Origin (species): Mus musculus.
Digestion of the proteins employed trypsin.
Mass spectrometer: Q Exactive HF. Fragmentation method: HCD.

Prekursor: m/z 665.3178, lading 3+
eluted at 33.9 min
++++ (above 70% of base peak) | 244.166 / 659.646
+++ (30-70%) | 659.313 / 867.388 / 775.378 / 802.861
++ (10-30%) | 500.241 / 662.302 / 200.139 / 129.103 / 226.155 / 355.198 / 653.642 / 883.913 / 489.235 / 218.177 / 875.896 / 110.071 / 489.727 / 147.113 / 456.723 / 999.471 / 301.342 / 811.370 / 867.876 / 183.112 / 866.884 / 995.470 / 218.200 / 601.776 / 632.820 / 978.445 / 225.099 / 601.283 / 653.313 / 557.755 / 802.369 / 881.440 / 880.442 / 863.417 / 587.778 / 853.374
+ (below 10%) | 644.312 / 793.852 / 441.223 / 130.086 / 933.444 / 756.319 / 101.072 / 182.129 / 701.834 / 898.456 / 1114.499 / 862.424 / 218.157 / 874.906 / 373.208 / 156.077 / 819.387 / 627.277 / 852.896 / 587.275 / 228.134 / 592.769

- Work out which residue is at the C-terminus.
  Lysine [K].

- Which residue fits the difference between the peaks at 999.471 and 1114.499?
  The interval measures 115.028 and matches aspartate (D), residue mass 115.027.

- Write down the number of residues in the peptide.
  Its length is 17 residues.

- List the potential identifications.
  QVEVRMHDSHLSSDEPK
Match confidence: 99%

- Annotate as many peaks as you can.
  101.072 [a1], 110.071 [immonium H], 129.103 [y1-H2O], 130.086 [y1-NH3], 147.113 [y1], 200.139 [a2], 225.099 [internal SH], 226.155 [y2-H2O], 228.134 [b2], 244.166 [y2], 355.198 [y3-H2O], 373.208 [y3], 456.723 [y8++], 489.235 [b8-H2O++], 489.727 [b8-NH3++], 500.241 [y9++], 557.755 [y10++], 601.283 [b10-H2O++], 601.776 [b10-NH3++], 659.313 [precursor-H2O+++], 659.646 [precursor-NH3+++], 662.302 [y6], 701.834 [b12-NH3++], 775.378 [y7], 802.369 [b14-H2O++], 802.861 [b14-NH3++], 811.370 [b14++], 819.387 [y14++], 862.424 [b7-H2O], 863.417 [b7-NH3], 866.884 [b15-H2O++], 867.388 [b15-NH3++], 874.906 [y15-H2O++], 875.896 [b15++], 880.442 [b7], 881.440 [b7 M+1], 883.913 [y15++], 933.444 [y16++], 978.445 [b8-NH3], 995.470 [b8], 999.471 [y9], 1114.499 [y10]

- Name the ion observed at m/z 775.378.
  m/z: 775.378 | Ion: y7 | Description: the last 7 residues (LSSDEPK), charge 1+

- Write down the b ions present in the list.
  b2, b7, b8, b14 and b15.